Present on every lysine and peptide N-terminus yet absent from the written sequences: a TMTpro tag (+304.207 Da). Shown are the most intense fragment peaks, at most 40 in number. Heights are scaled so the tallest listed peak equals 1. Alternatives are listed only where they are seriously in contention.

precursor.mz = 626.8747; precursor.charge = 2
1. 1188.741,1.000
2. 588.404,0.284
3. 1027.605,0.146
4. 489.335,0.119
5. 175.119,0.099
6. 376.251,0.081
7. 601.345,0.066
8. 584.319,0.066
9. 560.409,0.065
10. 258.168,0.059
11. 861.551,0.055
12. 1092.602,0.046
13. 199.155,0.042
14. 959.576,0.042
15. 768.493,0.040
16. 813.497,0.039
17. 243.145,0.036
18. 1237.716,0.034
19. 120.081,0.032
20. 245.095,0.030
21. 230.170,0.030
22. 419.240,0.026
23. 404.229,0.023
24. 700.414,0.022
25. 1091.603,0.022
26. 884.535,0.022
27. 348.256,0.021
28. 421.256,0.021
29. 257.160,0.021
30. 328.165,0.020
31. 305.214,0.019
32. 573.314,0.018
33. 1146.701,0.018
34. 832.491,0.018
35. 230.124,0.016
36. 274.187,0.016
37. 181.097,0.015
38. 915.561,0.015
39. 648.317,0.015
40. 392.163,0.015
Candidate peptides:
  ALVPM(ox)FVR: 0.99
Precursor mass error: +1.2 ppm
Explained intensity: 37%
Bonds covered: 6 of 7
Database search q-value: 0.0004
Source protein: NADPH--cytochrome P450 reductase (Por, P37040)
Position in protein: 507-514
Organism: Mus musculus
Measured neutral mass: 1251.735 Da
Ion assignments: 175.119 y(1) | 274.187 y(2) | 421.256 y(3) | 376.251 b(1) | 489.335 b(2) | 588.404 b(3) | 832.491 b(5) | 257.160 y(2)-NH3 | 404.229 y(3)-NH3 | 601.345 y(5)-CH4SO | 648.317 y(5)-NH3 | 700.414 y(6)-CH4SO | 813.497 y(7)-CH4SO | 768.493 b(5)-CH4SO | 915.561 b(6)-CH4SO | 348.256 a(1) | 560.409 a(3) | 392.163 int PM(ox)F | 120.081 imm. F | 305.214 tag ion

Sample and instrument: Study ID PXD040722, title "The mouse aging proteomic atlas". Species of origin: Mus musculus. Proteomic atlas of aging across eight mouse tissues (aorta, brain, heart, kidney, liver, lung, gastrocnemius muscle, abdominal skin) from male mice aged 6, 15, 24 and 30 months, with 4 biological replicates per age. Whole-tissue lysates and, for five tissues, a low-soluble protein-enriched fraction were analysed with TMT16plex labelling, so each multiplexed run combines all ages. Recorded for this sample: strain: C57BL/6J; genotype: wild type; mixed in run: ages 6, 15, 24 and 30 months. Proteins were proteolysed with trypsin. For these measurements the instrument was Orbitrap Fusion Lumos.